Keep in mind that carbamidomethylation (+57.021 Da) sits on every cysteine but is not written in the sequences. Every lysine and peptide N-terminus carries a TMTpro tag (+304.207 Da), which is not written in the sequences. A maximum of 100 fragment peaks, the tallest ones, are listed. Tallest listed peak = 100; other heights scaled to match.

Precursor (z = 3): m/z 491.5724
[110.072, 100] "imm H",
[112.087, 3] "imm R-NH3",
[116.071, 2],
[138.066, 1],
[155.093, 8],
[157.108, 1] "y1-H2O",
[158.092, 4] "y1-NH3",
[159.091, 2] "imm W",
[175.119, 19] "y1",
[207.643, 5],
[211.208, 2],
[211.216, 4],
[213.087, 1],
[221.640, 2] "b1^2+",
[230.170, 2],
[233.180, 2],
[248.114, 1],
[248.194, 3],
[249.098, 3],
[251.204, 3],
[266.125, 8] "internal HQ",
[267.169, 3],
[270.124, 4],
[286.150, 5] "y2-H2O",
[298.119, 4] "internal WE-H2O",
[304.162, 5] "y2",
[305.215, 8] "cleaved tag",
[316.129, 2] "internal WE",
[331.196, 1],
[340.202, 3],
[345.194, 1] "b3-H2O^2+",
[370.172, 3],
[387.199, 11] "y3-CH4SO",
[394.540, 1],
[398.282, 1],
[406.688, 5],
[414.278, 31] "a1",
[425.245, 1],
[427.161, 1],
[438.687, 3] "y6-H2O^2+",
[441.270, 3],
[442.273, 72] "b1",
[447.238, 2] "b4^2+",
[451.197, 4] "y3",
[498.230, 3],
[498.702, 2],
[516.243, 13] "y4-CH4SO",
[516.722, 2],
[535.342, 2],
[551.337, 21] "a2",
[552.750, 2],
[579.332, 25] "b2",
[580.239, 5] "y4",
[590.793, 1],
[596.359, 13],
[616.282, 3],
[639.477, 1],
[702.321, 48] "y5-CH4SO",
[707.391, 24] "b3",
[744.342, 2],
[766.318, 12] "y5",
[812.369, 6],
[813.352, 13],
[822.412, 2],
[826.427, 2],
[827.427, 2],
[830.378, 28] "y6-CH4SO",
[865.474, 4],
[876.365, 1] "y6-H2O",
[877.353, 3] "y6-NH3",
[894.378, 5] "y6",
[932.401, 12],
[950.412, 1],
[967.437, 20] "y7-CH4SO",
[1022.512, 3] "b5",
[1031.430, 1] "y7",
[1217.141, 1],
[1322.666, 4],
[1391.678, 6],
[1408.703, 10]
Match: HHQWEM(ox)ER
Estimated confidence: 0.99
Modifications: oxidation on M6
Calculated monoisotopic mass: 1471.6951 Da
Matched intensity: 76%
Cleavages seen: 7 of 7
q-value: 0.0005
Protein's organism: Python bivittatus
Neutral mass: 1471.695 Da

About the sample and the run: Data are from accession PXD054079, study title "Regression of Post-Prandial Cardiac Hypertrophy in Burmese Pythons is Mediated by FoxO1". Derived from Python bivittatus. Cleavage enzyme: trypsin. The spectra were recorded on Q Exactive HF-X. Note that fragments of known charge are reported as if singly charged.